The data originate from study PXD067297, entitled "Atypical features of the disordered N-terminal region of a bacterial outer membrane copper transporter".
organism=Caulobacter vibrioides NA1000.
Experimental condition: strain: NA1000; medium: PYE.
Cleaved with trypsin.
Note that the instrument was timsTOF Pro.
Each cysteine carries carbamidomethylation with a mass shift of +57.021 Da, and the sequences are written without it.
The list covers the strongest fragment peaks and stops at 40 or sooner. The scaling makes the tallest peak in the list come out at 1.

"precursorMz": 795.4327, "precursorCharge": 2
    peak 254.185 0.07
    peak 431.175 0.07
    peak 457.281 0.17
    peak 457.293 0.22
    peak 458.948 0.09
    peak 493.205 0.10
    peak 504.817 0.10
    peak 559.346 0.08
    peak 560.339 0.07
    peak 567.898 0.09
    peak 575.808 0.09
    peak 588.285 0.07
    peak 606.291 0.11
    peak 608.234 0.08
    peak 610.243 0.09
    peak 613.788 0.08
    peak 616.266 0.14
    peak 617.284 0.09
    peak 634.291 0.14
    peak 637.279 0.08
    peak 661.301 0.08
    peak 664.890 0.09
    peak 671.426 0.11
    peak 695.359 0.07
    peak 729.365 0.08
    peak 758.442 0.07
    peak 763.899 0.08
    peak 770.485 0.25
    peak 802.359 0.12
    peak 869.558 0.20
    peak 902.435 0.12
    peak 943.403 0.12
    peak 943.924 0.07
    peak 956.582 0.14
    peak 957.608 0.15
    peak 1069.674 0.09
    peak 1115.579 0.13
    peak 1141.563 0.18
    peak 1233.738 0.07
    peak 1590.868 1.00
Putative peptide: GGEGGYLSVVLTPGKR
ID confidence: high, 90%
Other contenders: none close
Mods: none
Formula: C70H116N20O22
Calculated mass: 1588.8573 Da
Mass error: -4.1 ppm
Cleavages seen: 6 of 15
From protein: Pilus assembly protein CpaB (cpaB, A0A0H3CC71)
Position in protein: 146-161
Residues whose order the peaks leave open: G1-Y6, L11-T12, P13-R16
Identified fragments: 457.29 -> y4+, 606.29 -> a7+, 616.27 -> b7-H2O+, 634.29 -> b7+, 664.89 -> y13-H2O++, 671.43 -> y6+, 770.49 -> y7+, 802.36 -> b9-H2O+, 869.56 -> y8+, 956.58 -> y9+, 1069.67 -> y10+, 1115.58 -> b12-H2O+